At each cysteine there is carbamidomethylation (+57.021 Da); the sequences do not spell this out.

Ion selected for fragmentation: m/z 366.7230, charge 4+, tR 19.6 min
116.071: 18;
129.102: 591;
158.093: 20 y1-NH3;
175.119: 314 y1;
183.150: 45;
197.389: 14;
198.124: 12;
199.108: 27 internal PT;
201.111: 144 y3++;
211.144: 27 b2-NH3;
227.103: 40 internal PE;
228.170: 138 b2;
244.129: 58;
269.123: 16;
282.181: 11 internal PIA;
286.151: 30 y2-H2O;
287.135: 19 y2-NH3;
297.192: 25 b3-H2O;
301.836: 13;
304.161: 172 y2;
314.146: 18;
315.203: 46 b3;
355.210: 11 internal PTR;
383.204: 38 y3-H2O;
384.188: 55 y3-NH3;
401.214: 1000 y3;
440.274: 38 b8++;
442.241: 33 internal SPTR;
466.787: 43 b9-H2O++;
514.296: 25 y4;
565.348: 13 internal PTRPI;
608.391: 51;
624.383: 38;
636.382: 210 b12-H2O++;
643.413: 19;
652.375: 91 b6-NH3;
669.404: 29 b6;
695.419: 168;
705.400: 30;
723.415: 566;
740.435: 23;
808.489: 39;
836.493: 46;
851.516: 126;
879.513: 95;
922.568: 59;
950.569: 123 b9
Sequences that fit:
- VKSPTRPIALPER, 98%
Modifications: none | Molecular formula: C65H114N20O18 | Theoretical neutral mass: 1462.8620 Da | Bond coverage: 8 of 12 | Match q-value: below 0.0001 | Protein: Mucin-7 protein (SMACR_00497, A0A8S9A2Q8) | Location: 281-293 | Measured neutral mass: 1462.863 Da | Stretches of unproven order: V1-K2, P4-R6, P7-I8

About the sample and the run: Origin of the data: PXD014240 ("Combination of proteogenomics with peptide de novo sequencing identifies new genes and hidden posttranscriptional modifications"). The material is from Sordaria macrospora. Experimental condition: strain: R19027 (wild type); genotype: wild type; genome: PRJNA391581; material: mycelium; time: 7 days; medium: BMM liquid medium; method: trypsin digestion, pH 8. Peptides were generated by digestion with trypsin.